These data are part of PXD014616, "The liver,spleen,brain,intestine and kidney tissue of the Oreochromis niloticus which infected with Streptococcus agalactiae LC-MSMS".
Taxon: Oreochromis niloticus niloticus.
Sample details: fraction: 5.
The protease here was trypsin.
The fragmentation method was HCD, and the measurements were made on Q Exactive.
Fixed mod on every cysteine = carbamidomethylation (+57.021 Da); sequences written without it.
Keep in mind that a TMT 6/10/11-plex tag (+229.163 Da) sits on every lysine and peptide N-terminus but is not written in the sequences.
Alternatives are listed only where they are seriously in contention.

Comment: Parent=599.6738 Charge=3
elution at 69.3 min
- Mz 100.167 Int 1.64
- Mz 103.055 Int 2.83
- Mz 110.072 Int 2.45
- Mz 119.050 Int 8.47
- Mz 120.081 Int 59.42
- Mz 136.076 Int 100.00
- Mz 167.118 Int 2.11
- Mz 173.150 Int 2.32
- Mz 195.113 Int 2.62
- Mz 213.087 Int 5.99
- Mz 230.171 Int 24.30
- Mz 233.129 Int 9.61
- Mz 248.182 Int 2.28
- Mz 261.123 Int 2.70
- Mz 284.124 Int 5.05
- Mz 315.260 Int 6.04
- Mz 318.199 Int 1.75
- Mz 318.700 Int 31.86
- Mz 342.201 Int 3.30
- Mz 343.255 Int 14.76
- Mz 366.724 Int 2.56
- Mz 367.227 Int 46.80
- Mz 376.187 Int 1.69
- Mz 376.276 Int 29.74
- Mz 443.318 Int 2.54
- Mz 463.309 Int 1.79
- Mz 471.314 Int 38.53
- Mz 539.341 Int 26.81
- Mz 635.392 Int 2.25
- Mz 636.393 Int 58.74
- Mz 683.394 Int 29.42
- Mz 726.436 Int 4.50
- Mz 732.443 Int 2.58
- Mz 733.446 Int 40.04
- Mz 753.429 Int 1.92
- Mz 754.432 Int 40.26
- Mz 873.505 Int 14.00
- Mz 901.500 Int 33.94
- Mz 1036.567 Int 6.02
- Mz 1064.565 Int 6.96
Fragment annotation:
  376.276 y1
  539.341 y2
  636.393 y3
  318.700 y3++
  733.446 y4
  367.227 y4++
  343.255 b1
  471.314 b2
  683.394 b4
  754.432 b5
  901.500 b6
  1064.565 b7
  315.260 a1
  443.318 a2
  726.436 a5
  873.505 a6
  1036.567 a7
  167.118 internal-PP-CO
  195.113 internal-PP
  213.087 internal-PD
  233.129 internal-YP-CO
  261.123 internal-YP
  284.124 internal-PDA
  120.081 immonium F
  136.076 immonium Y
  230.171 intact tag
Suggested sequence: IQPDAFYPPYK
Certainty: high
PTMs: only the fixed ones
Chemical formula: C82[13C]8H131N15[15N]2O21
Mass error: +4.5 ppm
Bonds covered: 9 of 10
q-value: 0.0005
Protein's organism: Oreochromis niloticus
Measured neutral mass: 1796.000 Da